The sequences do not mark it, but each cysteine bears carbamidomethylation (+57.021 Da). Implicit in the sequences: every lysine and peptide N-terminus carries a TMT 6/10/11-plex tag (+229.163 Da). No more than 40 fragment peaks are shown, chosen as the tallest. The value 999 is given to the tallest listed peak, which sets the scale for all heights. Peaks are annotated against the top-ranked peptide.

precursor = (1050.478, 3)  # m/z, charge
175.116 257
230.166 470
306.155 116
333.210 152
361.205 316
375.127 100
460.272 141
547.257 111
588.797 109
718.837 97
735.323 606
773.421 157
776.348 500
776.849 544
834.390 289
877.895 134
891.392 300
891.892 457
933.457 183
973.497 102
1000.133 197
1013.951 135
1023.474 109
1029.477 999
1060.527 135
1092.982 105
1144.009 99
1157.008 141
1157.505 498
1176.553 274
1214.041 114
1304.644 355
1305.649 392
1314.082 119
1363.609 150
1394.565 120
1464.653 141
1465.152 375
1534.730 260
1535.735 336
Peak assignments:
y1+ 175.116
y2+ 306.155
b1+ 361.205
b2+ 460.272
b4+ 735.323
b5+ 834.390
b6+ 933.457
b8++ 588.797
b10++ 718.837
b11++ 776.348
b13++ 891.392
b18++ 1157.008
y5-CH4SO+ 547.257
y7-CH4SO+ 773.421
y9-CH4SO+ 973.497
y10-CH4SO+ 1060.527
y12-CH4SO+ 1304.644
y14-CH4SO+ 1534.730
a1+ 333.210
int(VCD) 375.127
tag ion 230.166
b11++ iso1 776.849
b13++ iso1 891.892
y12-CH4SO+ iso1 1305.649
y14-CH4SO+ iso1 1535.735
Proposed sequence: MVCDVVSRMEDTEPFSAELLSAM(ox)MR [0.85] or MVCDVVSRMEDTEPFSAELLSAMM(ox)R [0.15]
The site of the modification is ambiguous.
Modified residues: oxidation on M23; Theoretical neutral mass: 3148.4574 Da; Share of listed intensity explained: 65%; Source protein: Guanine nucleotide-binding protein G(o) subunit alpha (Gnao1, P18872); Organism: Mus musculus; Observed mass: 3148.412 Da; Order taken from the database: C3-D4, S7-R8, M9-E10, T12-E13, P14-E18, L19-M23

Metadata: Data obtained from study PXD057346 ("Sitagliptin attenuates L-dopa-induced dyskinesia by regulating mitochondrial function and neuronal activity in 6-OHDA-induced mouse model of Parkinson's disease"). The sample originates from Mus musculus. Recorded for this sample: run type: fraction series; material: striatum; mixed conditions: vehicle + L-dopa and sitagliptin + L-dopa; fraction: fraction 01. The enzyme used for digestion was trypsin. The measurements used Orbitrap Exploris 240 as the mass spectrometer and HCD for fragmentation.